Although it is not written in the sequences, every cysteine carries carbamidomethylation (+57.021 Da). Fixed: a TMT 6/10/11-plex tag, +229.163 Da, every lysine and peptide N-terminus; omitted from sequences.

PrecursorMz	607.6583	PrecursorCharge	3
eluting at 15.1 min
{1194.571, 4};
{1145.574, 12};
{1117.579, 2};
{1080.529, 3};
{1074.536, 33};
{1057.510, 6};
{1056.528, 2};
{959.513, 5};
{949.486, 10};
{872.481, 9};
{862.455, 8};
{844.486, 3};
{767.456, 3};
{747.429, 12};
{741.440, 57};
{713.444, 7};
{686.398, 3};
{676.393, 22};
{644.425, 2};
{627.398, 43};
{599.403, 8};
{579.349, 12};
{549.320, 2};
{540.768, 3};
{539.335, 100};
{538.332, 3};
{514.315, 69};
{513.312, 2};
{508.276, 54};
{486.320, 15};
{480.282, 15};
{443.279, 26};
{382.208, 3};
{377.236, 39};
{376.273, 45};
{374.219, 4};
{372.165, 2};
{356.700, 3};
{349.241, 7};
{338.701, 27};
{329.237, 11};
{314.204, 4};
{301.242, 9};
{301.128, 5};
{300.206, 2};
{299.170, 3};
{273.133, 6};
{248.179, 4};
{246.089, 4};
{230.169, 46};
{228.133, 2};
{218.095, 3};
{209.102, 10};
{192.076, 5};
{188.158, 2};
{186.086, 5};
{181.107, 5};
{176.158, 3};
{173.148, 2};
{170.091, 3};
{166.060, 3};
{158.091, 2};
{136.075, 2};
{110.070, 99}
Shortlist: {"VNALNMSDAHYK": "low", "VNAINMSDAHYK": "low"}
Ion assignments (top candidate): 110.07 H immonium | 136.08 Y immonium | 158.09 internal NA-CO | 181.11 internal AH-CO | 186.09 internal NA | 209.10 internal AH | 218.10 internal NM-CO | 228.13 internal LN | 230.17 tag ion | 246.09 internal NM | 273.13 internal HY-CO | 299.17 internal NAL | 301.13 internal HY | 301.24 a(1) | 329.24 b(1) | 338.70 y(3)^2+ | 372.17 internal AHY | 374.22 y(4)^2+ | 376.27 y(1) | 443.28 b(2) | 486.32 a(3) | 514.32 b(3) | 539.34 y(2) | 540.77 y(7)^2+ | 599.40 a(4) | 627.40 b(4) | 676.39 y(3) | 713.44 a(5) | 741.44 b(5) | 747.43 y(4) | 844.49 a(6) | 862.46 y(5) | 872.48 b(6) | 949.49 y(6) | 959.51 b(7) | 1056.53 b(8)-H2O | 1057.51 b(8)-NH3 | 1074.54 b(8) | 1080.53 y(7) | 1117.58 a(9) | 1145.57 b(9) | 1194.57 y(8)

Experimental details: Proteolysis was carried out with trypsin. The method of fragmentation was HCD.